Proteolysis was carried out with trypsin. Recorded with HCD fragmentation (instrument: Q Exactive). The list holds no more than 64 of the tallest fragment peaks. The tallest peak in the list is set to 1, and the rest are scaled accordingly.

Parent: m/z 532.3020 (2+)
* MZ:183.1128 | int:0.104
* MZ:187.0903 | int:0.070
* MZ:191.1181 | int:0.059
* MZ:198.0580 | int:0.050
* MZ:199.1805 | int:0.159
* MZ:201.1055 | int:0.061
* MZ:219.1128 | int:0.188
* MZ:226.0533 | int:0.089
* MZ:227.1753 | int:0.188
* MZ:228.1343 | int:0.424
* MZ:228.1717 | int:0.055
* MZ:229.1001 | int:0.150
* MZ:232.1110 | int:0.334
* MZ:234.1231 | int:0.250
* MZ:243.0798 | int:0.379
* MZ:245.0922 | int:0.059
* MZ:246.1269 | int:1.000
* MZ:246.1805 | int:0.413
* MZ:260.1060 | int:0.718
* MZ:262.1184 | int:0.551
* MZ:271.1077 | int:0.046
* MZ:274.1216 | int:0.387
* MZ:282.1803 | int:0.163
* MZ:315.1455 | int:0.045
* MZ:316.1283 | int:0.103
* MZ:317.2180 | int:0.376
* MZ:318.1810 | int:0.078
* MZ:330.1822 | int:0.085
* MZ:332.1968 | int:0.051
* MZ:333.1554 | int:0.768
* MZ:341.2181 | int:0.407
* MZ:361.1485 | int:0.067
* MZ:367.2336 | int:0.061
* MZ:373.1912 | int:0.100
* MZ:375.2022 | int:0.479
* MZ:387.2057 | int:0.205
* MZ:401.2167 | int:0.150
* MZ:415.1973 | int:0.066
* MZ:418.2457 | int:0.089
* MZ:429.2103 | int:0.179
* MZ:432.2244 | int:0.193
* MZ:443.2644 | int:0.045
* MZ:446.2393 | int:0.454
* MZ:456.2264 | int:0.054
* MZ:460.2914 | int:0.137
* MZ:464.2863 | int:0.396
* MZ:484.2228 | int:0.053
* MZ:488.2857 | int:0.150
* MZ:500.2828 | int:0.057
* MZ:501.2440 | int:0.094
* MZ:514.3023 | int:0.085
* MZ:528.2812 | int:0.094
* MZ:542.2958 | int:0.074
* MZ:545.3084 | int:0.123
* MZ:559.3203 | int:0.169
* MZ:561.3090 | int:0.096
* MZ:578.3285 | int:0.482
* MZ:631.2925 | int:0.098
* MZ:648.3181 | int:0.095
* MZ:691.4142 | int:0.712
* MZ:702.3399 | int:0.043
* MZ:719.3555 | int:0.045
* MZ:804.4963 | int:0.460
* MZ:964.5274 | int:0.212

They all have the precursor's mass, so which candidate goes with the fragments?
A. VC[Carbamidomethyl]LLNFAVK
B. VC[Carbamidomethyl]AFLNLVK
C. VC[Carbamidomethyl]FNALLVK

Best fit: A
The matched b and y ions number 9 for A, 5 for B and 4 for C.

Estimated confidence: 99%
Ions assigned: 246.1805 y2 +VK, 317.2180 y3 +A, 464.2863 y4 +F, 578.3285 y5 +N, 691.4142 y6 +L, 804.4963 y7 +L, 964.5274 y8 +C[Carbamidomethyl], 260.1060 b2 +VC[Carbamidomethyl], 373.1912 b3 +L, 228.1717 y2-18, 232.1110 a2, 318.1810 int. FAV, 333.1554 int. NFA, 341.2181 int. LLN, 375.2022 int. LNF, 387.2057 int. C[Carbamidomethyl]LL, 432.2244 int. NFAV, 446.2393 int. LNFA, 488.2857 int. LLNF